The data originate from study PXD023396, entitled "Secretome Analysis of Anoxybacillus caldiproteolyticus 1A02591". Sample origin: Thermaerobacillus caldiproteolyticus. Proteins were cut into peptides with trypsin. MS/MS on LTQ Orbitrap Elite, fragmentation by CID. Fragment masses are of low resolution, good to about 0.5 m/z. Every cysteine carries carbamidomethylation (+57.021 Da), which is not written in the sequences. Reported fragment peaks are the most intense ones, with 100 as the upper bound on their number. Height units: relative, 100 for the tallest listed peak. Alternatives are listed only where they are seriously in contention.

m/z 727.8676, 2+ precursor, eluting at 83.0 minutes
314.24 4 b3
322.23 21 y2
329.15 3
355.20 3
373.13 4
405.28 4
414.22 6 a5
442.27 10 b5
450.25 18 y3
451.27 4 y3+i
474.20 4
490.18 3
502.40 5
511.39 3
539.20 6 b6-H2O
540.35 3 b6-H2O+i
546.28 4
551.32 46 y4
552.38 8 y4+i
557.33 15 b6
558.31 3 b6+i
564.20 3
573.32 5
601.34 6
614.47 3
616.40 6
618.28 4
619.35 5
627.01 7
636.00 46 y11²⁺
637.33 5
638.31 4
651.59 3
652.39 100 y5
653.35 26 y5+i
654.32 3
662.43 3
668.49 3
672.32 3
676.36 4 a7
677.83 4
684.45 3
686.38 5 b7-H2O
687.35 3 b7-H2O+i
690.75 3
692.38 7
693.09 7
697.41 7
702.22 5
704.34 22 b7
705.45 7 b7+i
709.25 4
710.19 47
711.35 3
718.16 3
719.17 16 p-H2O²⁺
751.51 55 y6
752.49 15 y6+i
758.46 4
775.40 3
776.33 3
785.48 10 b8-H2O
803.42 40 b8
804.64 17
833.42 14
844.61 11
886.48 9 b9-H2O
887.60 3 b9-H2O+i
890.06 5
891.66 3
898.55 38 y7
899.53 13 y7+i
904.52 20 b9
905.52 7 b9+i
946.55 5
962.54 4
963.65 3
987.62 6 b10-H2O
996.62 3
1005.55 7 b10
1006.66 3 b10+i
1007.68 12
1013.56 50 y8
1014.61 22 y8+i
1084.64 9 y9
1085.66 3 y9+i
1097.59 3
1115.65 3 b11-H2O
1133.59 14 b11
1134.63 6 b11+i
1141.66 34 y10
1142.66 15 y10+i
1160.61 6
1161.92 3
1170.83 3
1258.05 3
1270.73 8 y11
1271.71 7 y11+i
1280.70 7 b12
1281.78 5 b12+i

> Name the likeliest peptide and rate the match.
{"ALEGADFVTTQFR": "high, 99%"}

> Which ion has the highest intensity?
At m/z 652.39 the ion is y5, which denotes the last 5 residues (TTQFR), charge 1+.

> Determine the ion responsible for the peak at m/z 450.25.
The annotation at m/z 450.25 is y3, which stands for the last 3 residues (QFR), charge 1+.

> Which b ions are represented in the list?
b3, b5, b6, b7, b8, b9, b10, b11 and b12.

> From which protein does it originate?
6-phospho-beta-glucosidase (HNR31_003242, A0A7V9Z9A0), residues 78 to 90.